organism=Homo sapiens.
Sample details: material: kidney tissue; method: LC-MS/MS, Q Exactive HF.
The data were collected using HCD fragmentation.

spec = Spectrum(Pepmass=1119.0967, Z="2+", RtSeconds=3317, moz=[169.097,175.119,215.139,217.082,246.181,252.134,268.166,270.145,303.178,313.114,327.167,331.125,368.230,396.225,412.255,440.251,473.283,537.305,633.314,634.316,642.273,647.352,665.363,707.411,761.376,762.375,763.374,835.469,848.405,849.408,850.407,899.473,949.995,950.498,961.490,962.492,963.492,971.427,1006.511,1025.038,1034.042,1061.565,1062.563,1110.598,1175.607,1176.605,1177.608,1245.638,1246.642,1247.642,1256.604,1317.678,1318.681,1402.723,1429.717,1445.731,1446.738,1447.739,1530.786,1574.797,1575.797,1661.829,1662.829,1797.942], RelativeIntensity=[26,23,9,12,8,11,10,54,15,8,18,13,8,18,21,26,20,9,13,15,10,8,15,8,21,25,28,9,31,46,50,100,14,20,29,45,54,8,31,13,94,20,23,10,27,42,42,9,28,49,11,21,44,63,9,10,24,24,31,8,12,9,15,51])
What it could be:
  GIPATPGIGAPGNKPELYEEVK - 90%
Mods: none | Precursor mass error: +2.2 ppm | Share of listed intensity explained: 39% | Protein match: Vacuolar protein sorting-associated protein 28 homolog (VPS28, Q9UK41) | Organism: Homo sapiens
Fragment assignments: 246.181 y2, 252.134 internal PAT-H2O, 268.166 b3, 270.145 internal PAT, 327.167 internal ATPG, 396.225 internal PGIGA, 412.255 a5, 440.251 b5, 537.305 b6, 707.411 b8, 835.469 b10, 899.473 y17++, 949.995 y18++, 950.498 y18++ M+1, 1006.511 y8, 1025.038 y20-H2O++, 1034.042 y20++, 1402.723 y12, 1530.786 y14, 1797.942 y17